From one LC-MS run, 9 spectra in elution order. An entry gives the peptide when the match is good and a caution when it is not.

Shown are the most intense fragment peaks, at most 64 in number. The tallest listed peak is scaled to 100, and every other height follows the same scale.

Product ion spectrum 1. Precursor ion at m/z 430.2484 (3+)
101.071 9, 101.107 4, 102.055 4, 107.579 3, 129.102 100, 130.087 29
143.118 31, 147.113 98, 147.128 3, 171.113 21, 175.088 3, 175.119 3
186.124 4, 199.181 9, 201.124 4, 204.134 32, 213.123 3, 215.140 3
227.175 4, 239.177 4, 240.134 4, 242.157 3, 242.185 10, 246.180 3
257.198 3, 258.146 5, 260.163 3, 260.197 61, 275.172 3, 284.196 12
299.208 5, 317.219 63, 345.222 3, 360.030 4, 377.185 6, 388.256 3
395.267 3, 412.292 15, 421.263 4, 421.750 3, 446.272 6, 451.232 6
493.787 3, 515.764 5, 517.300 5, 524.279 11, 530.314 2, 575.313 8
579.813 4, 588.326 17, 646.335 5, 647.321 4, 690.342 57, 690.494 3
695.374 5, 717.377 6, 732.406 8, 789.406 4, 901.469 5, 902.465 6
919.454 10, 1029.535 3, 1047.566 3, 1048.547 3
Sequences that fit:
#1 IKKW(+15.99)AEELQK (90%)
Molecular formula: C59H97N15O17
Species: Methanococcus maripaludis
Matched peaks:
101.071 9 [Q immonium], 101.107 4 [K immonium], 102.055 4 [E immonium], 107.579 3 [n/a], 129.102 100 [y1-H2O], 130.087 29 [y1-NH3]
143.118 31 [n/a], 147.113 98 [y1], 147.128 3 [n/a], 171.113 21 [n/a], 175.088 3 [n/a], 175.119 3 [n/a]
186.124 4 [n/a], 199.181 9 [n/a], 201.124 4 [n/a], 204.134 32 [n/a], 213.123 3 [n/a], 215.140 3 [n/a]
227.175 4 [n/a], 239.177 4 [n/a], 240.134 4 [n/a], 242.157 3 [n/a], 242.185 10 [b2], 246.180 3 [n/a]
257.198 3 [n/a], 258.146 5 [y2-NH3], 260.163 3 [n/a], 260.197 61 [n/a], 275.172 3 [y2], 284.196 12 [n/a]
299.208 5 [n/a], 317.219 63 [n/a], 345.222 3 [n/a], 360.030 4 [n/a], 377.185 6 [n/a], 388.256 3 [y3]
395.267 3 [n/a], 412.292 15 [n/a], 421.263 4 [n/a], 421.750 3 [n/a], 446.272 6 [n/a], 451.232 6 [y7-H2O^2]
493.787 3 [n/a], 515.764 5 [y8-NH3^2], 517.300 5 [y4], 524.279 11 [y8^2], 530.314 2 [int(KKW(+15.99)A)], 575.313 8 [n/a]
579.813 4 [y9-NH3^2], 588.326 17 [y9^2], 646.335 5 [y5], 647.321 4 [n/a], 690.342 57 [n/a], 690.494 3 [n/a]
695.374 5 [n/a], 717.377 6 [y6], 732.406 8 [n/a], 789.406 4 [n/a], 901.469 5 [b7], 902.465 6 [n/a]
919.454 10 [y7], 1029.535 3 [y8-H2O], 1047.566 3 [n/a], 1048.547 3 [n/a]

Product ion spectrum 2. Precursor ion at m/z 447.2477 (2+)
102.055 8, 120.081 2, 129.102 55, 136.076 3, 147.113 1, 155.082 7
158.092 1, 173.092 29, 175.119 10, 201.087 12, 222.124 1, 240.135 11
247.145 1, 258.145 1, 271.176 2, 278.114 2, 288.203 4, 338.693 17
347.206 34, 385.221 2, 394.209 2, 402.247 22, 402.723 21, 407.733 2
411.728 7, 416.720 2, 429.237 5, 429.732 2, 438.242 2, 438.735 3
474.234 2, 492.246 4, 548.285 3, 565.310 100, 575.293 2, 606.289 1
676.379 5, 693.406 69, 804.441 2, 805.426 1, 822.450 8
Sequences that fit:
#1 AEKYNIR (99%)
Molecular formula: C39H64N12O12
Species: Methanococcus maripaludis
Matched peaks:
102.055 8 [E immonium], 120.081 2 [n/a], 129.102 55 [n/a], 136.076 3 [Y immonium], 147.113 1 [n/a], 155.082 7 [n/a]
158.092 1 [y1-NH3], 173.092 29 [a2], 175.119 10 [y1], 201.087 12 [b2], 222.124 1 [n/a], 240.135 11 [int(EK-H2O)]
247.145 1 [n/a], 258.145 1 [int(EK)], 271.176 2 [y2-NH3], 278.114 2 [int(YN)], 288.203 4 [y2], 338.693 17 [y5-NH3^2]
347.206 34 [y5^2], 385.221 2 [y3-NH3], 394.209 2 [n/a], 402.247 22 [y3], 402.723 21 [y6-H2O^2], 407.733 2 [n/a]
411.728 7 [y6^2], 416.720 2 [n/a], 429.237 5 [n/a], 429.732 2 [n/a], 438.242 2 [p-H2O^2], 438.735 3 [p-NH3^2]
474.234 2 [b4-H2O], 492.246 4 [b4], 548.285 3 [y4-NH3], 565.310 100 [y4], 575.293 2 [n/a], 606.289 1 [b5]
676.379 5 [y5-NH3], 693.406 69 [y5], 804.441 2 [y6-H2O], 805.426 1 [y6-NH3], 822.450 8 [y6]

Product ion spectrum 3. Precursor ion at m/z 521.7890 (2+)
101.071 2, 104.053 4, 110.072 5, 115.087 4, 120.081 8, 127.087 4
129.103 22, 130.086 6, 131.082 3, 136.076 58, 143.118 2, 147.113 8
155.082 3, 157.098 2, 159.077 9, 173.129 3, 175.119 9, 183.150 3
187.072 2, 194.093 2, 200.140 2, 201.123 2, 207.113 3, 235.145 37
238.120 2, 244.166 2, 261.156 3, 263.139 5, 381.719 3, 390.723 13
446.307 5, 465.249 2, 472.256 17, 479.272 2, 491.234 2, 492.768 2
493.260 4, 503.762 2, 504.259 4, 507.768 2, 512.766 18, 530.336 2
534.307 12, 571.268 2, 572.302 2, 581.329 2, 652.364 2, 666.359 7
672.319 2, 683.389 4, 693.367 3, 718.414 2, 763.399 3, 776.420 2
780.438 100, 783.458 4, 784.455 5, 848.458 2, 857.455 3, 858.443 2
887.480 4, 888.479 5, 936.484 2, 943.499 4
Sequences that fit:
#1 VYPH(+15.99)EILR (65%)
Matched peaks:
101.071 2 [n/a], 104.053 4 [n/a], 110.072 5 [H immonium], 115.087 4 [n/a], 120.081 8 [n/a], 127.087 4 [n/a]
129.103 22 [n/a], 130.086 6 [n/a], 131.082 3 [n/a], 136.076 58 [Y immonium], 143.118 2 [n/a], 147.113 8 [n/a]
155.082 3 [n/a], 157.098 2 [n/a], 159.077 9 [n/a], 173.129 3 [n/a], 175.119 9 [y1], 183.150 3 [n/a]
187.072 2 [n/a], 194.093 2 [n/a], 200.140 2 [n/a], 201.123 2 [n/a], 207.113 3 [n/a], 235.145 37 [a2]
238.120 2 [n/a], 244.166 2 [n/a], 261.156 3 [n/a], 263.139 5 [b2], 381.719 3 [y6-H2O^2], 390.723 13 [y6^2]
446.307 5 [n/a], 465.249 2 [n/a], 472.256 17 [y7^2], 479.272 2 [n/a], 491.234 2 [n/a], 492.768 2 [n/a]
493.260 4 [n/a], 503.762 2 [n/a], 504.259 4 [n/a], 507.768 2 [n/a], 512.766 18 [n/a], 530.336 2 [y4]
534.307 12 [n/a], 571.268 2 [n/a], 572.302 2 [n/a], 581.329 2 [n/a], 652.364 2 [n/a], 666.359 7 [y5-NH3]
672.319 2 [n/a], 683.389 4 [y5], 693.367 3 [n/a], 718.414 2 [n/a], 763.399 3 [n/a], 776.420 2 [n/a]
780.438 100 [y6], 783.458 4 [n/a], 784.455 5 [n/a], 848.458 2 [n/a], 857.455 3 [n/a], 858.443 2 [n/a]
887.480 4 [n/a], 888.479 5 [n/a], 936.484 2 [n/a], 943.499 4 [y7]

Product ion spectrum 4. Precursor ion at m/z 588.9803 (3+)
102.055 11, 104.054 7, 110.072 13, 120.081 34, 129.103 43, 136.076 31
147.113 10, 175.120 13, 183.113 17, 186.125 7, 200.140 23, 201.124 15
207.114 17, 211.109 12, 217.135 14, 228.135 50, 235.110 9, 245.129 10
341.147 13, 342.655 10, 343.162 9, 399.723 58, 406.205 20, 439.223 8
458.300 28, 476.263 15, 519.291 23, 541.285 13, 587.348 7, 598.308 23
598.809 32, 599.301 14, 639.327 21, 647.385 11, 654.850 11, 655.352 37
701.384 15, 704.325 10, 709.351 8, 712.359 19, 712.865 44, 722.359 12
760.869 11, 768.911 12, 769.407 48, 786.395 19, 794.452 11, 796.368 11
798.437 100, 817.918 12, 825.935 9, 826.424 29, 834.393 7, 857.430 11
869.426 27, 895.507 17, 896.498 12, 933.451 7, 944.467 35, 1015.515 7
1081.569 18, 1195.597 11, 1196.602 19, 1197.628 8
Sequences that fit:
#1 INLDIN(+0.98)GETFKLSGSR (60%)
#2 INLDINGETFKLSGSR with an M+1 precursor (30%)
A deamidated peptide is hard to tell from a heavier isotope of the unmodified one.
Species: Methanococcus maripaludis
Matched peaks for the first candidate:
102.055 11 [E immonium], 104.054 7 [n/a], 110.072 13 [n/a], 120.081 34 [F immonium], 129.103 43 [n/a], 136.076 31 [n/a]
147.113 10 [n/a], 175.120 13 [y1], 183.113 17 [n/a], 186.125 7 [n/a], 200.140 23 [a2], 201.124 15 [n/a]
207.114 17 [n/a], 211.109 12 [b2-NH3], 217.135 14 [n/a], 228.135 50 [b2], 235.110 9 [n/a], 245.129 10 [y2-NH3]
341.147 13 [n/a], 342.655 10 [n/a], 343.162 9 [int(NLD)], 399.723 58 [n/a], 406.205 20 [y4], 439.223 8 [b4-NH3]
458.300 28 [n/a], 476.263 15 [n/a], 519.291 23 [y5], 541.285 13 [y10^2], 587.348 7 [n/a], 598.308 23 [n/a]
598.809 32 [y11^2], 599.301 14 [n/a], 639.327 21 [n/a], 647.385 11 [y6], 654.850 11 [n/a], 655.352 37 [y12^2]
701.384 15 [n/a], 704.325 10 [n/a], 709.351 8 [n/a], 712.359 19 [n/a], 712.865 44 [y13^2], 722.359 12 [n/a]
760.869 11 [n/a], 768.911 12 [n/a], 769.407 48 [y14^2], 786.395 19 [n/a], 794.452 11 [y7], 796.368 11 [n/a]
798.437 100 [n/a], 817.918 12 [y15-NH3^2], 825.935 9 [n/a], 826.424 29 [y15^2], 834.393 7 [n/a], 857.430 11 [n/a]
869.426 27 [n/a], 895.507 17 [y8], 896.498 12 [n/a], 933.451 7 [n/a], 944.467 35 [n/a], 1015.515 7 [n/a]
1081.569 18 [y10], 1195.597 11 [n/a], 1196.602 19 [y11], 1197.628 8 [n/a]

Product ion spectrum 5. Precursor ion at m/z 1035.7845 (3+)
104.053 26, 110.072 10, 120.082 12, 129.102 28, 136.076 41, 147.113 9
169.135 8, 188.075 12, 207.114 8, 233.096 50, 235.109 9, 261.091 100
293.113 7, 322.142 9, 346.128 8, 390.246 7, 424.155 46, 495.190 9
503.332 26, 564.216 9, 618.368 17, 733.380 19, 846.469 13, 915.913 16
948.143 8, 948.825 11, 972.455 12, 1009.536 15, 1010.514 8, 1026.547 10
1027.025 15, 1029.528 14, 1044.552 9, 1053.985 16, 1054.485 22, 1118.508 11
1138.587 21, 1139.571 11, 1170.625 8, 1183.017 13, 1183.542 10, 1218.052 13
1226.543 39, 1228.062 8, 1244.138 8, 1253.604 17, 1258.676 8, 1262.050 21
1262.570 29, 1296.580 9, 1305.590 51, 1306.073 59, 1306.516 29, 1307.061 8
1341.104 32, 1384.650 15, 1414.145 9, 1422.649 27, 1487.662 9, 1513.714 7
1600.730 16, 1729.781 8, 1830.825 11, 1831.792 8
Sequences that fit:
#1 MEYASASEEYLTESEMDEYLDDLRSK with an M+1 precursor (99%)
Molecular formula: C131H198N30O53S2
Species: Methanococcus maripaludis
Matched peaks:
104.053 26 [M immonium], 110.072 10 [n/a], 120.082 12 [n/a], 129.102 28 [y1-H2O], 136.076 41 [Y immonium], 147.113 9 [y1]
169.135 8 [n/a], 188.075 12 [n/a], 207.114 8 [int(YA-CO)], 233.096 50 [a2], 235.109 9 [int(YA)], 261.091 100 [b2]
293.113 7 [int(EY)], 322.142 9 [int(YAS)], 346.128 8 [int(SEE)], 390.246 7 [y3], 424.155 46 [b3], 495.190 9 [b4]
503.332 26 [y4], 564.216 9 [b5-H2O], 618.368 17 [y5], 733.380 19 [y6], 846.469 13 [y7], 915.913 16 [y15^2]
948.143 8 [n/a], 948.825 11 [n/a], 972.455 12 [y16^2], 1009.536 15 [y8], 1010.514 8 [n/a], 1026.547 10 [n/a]
1027.025 15 [n/a], 1029.528 14 [n/a], 1044.552 9 [n/a], 1053.985 16 [y17^2], 1054.485 22 [y17^2+i], 1118.508 11 [y18^2]
1138.587 21 [y9], 1139.571 11 [n/a], 1170.625 8 [n/a], 1183.017 13 [y19^2], 1183.542 10 [n/a], 1218.052 13 [n/a]
1226.543 39 [y20^2], 1228.062 8 [n/a], 1244.138 8 [n/a], 1253.604 17 [y10], 1258.676 8 [n/a], 1262.050 21 [y21^2]
1262.570 29 [n/a], 1296.580 9 [y22-H2O^2], 1305.590 51 [y22^2], 1306.073 59 [n/a], 1306.516 29 [n/a], 1307.061 8 [n/a]
1341.104 32 [y23^2], 1384.650 15 [y11], 1414.145 9 [n/a], 1422.649 27 [y24^2], 1487.662 9 [n/a], 1513.714 7 [n/a]
1600.730 16 [y13], 1729.781 8 [y14], 1830.825 11 [y15], 1831.792 8 [n/a]

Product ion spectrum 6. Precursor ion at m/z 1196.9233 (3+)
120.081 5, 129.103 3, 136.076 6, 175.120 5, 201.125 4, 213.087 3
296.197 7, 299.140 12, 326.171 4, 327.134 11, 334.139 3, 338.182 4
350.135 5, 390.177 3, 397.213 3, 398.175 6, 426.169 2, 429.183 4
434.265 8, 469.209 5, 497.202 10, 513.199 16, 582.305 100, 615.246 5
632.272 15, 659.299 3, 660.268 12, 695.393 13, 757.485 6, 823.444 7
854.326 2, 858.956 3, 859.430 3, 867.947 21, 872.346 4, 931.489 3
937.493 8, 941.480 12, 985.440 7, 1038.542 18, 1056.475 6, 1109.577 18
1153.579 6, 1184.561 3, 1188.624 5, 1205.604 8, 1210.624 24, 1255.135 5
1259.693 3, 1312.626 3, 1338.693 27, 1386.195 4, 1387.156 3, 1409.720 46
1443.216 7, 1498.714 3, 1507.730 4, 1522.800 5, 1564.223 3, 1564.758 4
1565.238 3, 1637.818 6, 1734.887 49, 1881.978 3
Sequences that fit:
#1 ISIFNQ(+0.98)NFDVSGYELHEGYSVSNETPLISLSK (35%)
#2 ISIFNQN(+0.98)FDVSGYELHEGYSVSNETPLISLSK (25%)
#3 ISIFN(+0.98)QNFDVSGYELHEGYSVSNETPLISLSK (20%)
#4 ISIFNQNFDVSGYELHEGYSVSNETPLISLSK with an M+1 precursor (5%)
A deamidated peptide is hard to tell from a heavier isotope of the unmodified one.
Species: Methanococcus maripaludis
Matched peaks for the first candidate:
120.081 5 [F immonium], 129.103 3 [y1-H2O], 136.076 6 [Y immonium], 175.120 5 [n/a], 201.125 4 [b2], 213.087 3 [n/a]
296.197 7 [b3-H2O], 299.140 12 [n/a], 326.171 4 [n/a], 327.134 11 [n/a], 334.139 3 [n/a], 338.182 4 [n/a]
350.135 5 [n/a], 390.177 3 [n/a], 397.213 3 [n/a], 398.175 6 [n/a], 426.169 2 [n/a], 429.183 4 [n/a]
434.265 8 [y4], 469.209 5 [n/a], 497.202 10 [n/a], 513.199 16 [n/a], 582.305 100 [n/a], 615.246 5 [n/a]
632.272 15 [n/a], 659.299 3 [n/a], 660.268 12 [n/a], 695.393 13 [n/a], 757.485 6 [y7], 823.444 7 [n/a]
854.326 2 [n/a], 858.956 3 [n/a], 859.430 3 [n/a], 867.947 21 [n/a], 872.346 4 [n/a], 931.489 3 [n/a]
937.493 8 [n/a], 941.480 12 [n/a], 985.440 7 [n/a], 1038.542 18 [n/a], 1056.475 6 [n/a], 1109.577 18 [n/a]
1153.579 6 [y21-NH3^2], 1184.561 3 [n/a], 1188.624 5 [n/a], 1205.604 8 [y22^2], 1210.624 24 [n/a], 1255.135 5 [y23^2]
1259.693 3 [n/a], 1312.626 3 [y24^2], 1338.693 27 [n/a], 1386.195 4 [y25^2], 1387.156 3 [n/a], 1409.720 46 [n/a]
1443.216 7 [y26^2], 1498.714 3 [y27-H2O^2], 1507.730 4 [y27^2], 1522.800 5 [n/a], 1564.223 3 [n/a], 1564.758 4 [y28^2]
1565.238 3 [n/a], 1637.818 6 [n/a], 1734.887 49 [n/a], 1881.978 3 [n/a]

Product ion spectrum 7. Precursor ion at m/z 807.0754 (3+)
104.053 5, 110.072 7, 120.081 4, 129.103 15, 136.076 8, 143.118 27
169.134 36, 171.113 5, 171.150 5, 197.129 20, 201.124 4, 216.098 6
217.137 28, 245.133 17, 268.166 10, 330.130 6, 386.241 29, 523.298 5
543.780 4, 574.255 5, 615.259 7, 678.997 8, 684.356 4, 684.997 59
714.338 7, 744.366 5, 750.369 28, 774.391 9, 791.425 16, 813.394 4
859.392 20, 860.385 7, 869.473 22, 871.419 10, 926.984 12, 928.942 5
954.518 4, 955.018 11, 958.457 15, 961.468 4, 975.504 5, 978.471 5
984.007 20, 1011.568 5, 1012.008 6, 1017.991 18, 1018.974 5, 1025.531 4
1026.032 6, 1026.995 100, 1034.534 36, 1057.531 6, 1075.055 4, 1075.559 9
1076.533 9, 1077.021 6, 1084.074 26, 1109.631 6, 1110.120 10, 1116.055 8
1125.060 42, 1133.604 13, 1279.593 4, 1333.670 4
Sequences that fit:
#1 GIPVPVDLEKPFSIDENLWGR, carrying a calcium ion in place of two protons (+37.947 Da) at an undetermined site (40%)
Matched peaks:
104.053 5 [n/a], 110.072 7 [n/a], 120.081 4 [F immonium], 129.103 15 [n/a], 136.076 8 [n/a], 143.118 27 [a2]
169.134 36 [n/a], 171.113 5 [b2], 171.150 5 [n/a], 197.129 20 [n/a], 201.124 4 [n/a], 216.098 6 [n/a]
217.137 28 [n/a], 245.133 17 [n/a], 268.166 10 [b3], 330.130 6 [n/a], 386.241 29 [n/a], 523.298 5 [n/a]
543.780 4 [b10^2], 574.255 5 [n/a], 615.259 7 [n/a], 678.997 8 [n/a], 684.356 4 [n/a], 684.997 59 [n/a]
714.338 7 [n/a], 744.366 5 [n/a], 750.369 28 [y19^3], 774.391 9 [y6], 791.425 16 [n/a], 813.394 4 [n/a]
859.392 20 [n/a], 860.385 7 [n/a], 869.473 22 [n/a], 871.419 10 [y14^2], 926.984 12 [n/a], 928.942 5 [y15^2]
954.518 4 [n/a], 955.018 11 [n/a], 958.457 15 [b9], 961.468 4 [n/a], 975.504 5 [n/a], 978.471 5 [y16^2]
984.007 20 [n/a], 1011.568 5 [n/a], 1012.008 6 [n/a], 1017.991 18 [y17-H2O^2], 1018.974 5 [n/a], 1025.531 4 [n/a]
1026.032 6 [n/a], 1026.995 100 [y17^2], 1034.534 36 [n/a], 1057.531 6 [n/a], 1075.055 4 [n/a], 1075.559 9 [n/a]
1076.533 9 [y18^2], 1077.021 6 [n/a], 1084.074 26 [n/a], 1109.631 6 [n/a], 1110.120 10 [n/a], 1116.055 8 [y19-H2O^2]
1125.060 42 [y19^2], 1133.604 13 [n/a], 1279.593 4 [n/a], 1333.670 4 [y11]

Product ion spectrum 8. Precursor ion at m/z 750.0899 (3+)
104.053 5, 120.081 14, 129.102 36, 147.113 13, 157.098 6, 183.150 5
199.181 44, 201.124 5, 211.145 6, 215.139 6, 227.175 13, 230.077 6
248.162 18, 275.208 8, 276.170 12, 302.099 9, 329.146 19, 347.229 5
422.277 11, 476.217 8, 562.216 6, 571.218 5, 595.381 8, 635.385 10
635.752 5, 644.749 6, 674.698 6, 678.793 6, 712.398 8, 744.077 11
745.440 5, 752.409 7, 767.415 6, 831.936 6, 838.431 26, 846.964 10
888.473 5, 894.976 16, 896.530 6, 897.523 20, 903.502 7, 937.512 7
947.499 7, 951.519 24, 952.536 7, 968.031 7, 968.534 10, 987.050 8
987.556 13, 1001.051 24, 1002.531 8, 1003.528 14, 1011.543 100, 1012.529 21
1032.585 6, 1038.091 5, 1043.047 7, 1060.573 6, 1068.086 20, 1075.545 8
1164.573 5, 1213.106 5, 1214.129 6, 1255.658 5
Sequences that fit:
#1 IISEIEEIGRILDGDILVTK + a sodium ion in place of a proton (+21.982 Da) (site open) (90%)
Species: Methanococcus maripaludis
Matched peaks:
104.053 5 [n/a], 120.081 14 [n/a], 129.102 36 [y1-H2O], 147.113 13 [y1], 157.098 6 [n/a], 183.150 5 [n/a]
199.181 44 [a2], 201.124 5 [int(IS)], 211.145 6 [n/a], 215.139 6 [n/a], 227.175 13 [b2], 230.077 6 [n/a]
248.162 18 [y2], 275.208 8 [n/a], 276.170 12 [n/a], 302.099 9 [n/a], 329.146 19 [n/a], 347.229 5 [y3]
422.277 11 [n/a], 476.217 8 [n/a], 562.216 6 [n/a], 571.218 5 [n/a], 595.381 8 [n/a], 635.385 10 [n/a]
635.752 5 [n/a], 644.749 6 [n/a], 674.698 6 [y18^3], 678.793 6 [n/a], 712.398 8 [y19^3], 744.077 11 [p-H2O^3]
745.440 5 [y7], 752.409 7 [b13^2], 767.415 6 [n/a], 831.936 6 [n/a], 838.431 26 [b15^2], 846.964 10 [y15^2]
888.473 5 [n/a], 894.976 16 [b16^2], 896.530 6 [n/a], 897.523 20 [n/a], 903.502 7 [y16^2], 937.512 7 [n/a]
947.499 7 [n/a], 951.519 24 [b17^2], 952.536 7 [n/a], 968.031 7 [y17^2], 968.534 10 [y17^2+i], 987.050 8 [n/a]
987.556 13 [n/a], 1001.051 24 [b18^2], 1002.531 8 [y18-H2O^2], 1003.528 14 [n/a], 1011.543 100 [y18^2], 1012.529 21 [n/a]
1032.585 6 [n/a], 1038.091 5 [n/a], 1043.047 7 [n/a], 1060.573 6 [n/a], 1068.086 20 [y19^2], 1075.545 8 [n/a]
1164.573 5 [n/a], 1213.106 5 [n/a], 1214.129 6 [n/a], 1255.658 5 [n/a]

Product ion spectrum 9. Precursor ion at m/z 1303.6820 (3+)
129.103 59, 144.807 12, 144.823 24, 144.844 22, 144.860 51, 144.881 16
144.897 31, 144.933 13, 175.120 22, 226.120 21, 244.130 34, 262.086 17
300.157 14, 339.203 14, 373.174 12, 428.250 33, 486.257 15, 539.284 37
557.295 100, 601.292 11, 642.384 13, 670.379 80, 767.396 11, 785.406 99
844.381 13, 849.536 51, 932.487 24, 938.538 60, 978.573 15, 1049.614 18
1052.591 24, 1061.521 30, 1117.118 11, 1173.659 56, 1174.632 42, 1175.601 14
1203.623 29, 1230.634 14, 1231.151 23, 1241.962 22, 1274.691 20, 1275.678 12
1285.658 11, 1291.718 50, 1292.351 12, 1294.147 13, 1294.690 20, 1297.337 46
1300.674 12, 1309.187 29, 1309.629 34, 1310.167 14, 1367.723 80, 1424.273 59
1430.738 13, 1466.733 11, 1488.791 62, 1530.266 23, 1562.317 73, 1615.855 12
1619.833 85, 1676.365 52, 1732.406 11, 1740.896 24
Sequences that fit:
#1 ALDKEIDFEIEGSDIELDRTVLDELAEPLTHLIR with an M+1 precursor (99%)
Molecular formula: C172H279N43O60
Species: Methanococcus maripaludis
Matched peaks:
129.103 59 [n/a], 144.807 12 [n/a], 144.823 24 [n/a], 144.844 22 [n/a], 144.860 51 [n/a], 144.881 16 [n/a]
144.897 31 [n/a], 144.933 13 [n/a], 175.120 22 [y1], 226.120 21 [n/a], 244.130 34 [int(DK)], 262.086 17 [n/a]
300.157 14 [b3], 339.203 14 [n/a], 373.174 12 [int(DKE)], 428.250 33 [b4], 486.257 15 [int(LDKE)], 539.284 37 [b5-H2O]
557.295 100 [b5], 601.292 11 [n/a], 642.384 13 [a6], 670.379 80 [b6], 767.396 11 [b7-H2O], 785.406 99 [b7]
844.381 13 [n/a], 849.536 51 [y7], 932.487 24 [b8], 938.538 60 [y16^2], 978.573 15 [y8], 1049.614 18 [y9]
1052.591 24 [y18^2], 1061.521 30 [b9], 1117.118 11 [y19^2], 1173.659 56 [y20^2], 1174.632 42 [n/a], 1175.601 14 [n/a]
1203.623 29 [n/a], 1230.634 14 [n/a], 1231.151 23 [n/a], 1241.962 22 [n/a], 1274.691 20 [y22^2], 1275.678 12 [n/a]
1285.658 11 [n/a], 1291.718 50 [n/a], 1292.351 12 [n/a], 1294.147 13 [n/a], 1294.690 20 [y23-NH3^2], 1297.337 46 [p-H2O^3]
1300.674 12 [n/a], 1309.187 29 [n/a], 1309.629 34 [n/a], 1310.167 14 [n/a], 1367.723 80 [y24^2], 1424.273 59 [y25^2]
1430.738 13 [n/a], 1466.733 11 [n/a], 1488.791 62 [y26^2], 1530.266 23 [b27^2], 1562.317 73 [y27^2], 1615.855 12 [n/a]
1619.833 85 [y28^2], 1676.365 52 [y29^2], 1732.406 11 [n/a], 1740.896 24 [y30^2]

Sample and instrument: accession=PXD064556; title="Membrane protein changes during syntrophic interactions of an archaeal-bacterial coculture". Organisms in this study: Nitratidesulfovibrio vulgaris str. Hildenborough and Methanococcus maripaludis S2. Conditions of this sample: treatment: monoculture; material: whole cells; medium: CCMA medium, anaerobic, 37 °C; time: stationary phase. The protease here was trypsin. Fragmentation: HCD; instrument: Orbitrap Exploris 480.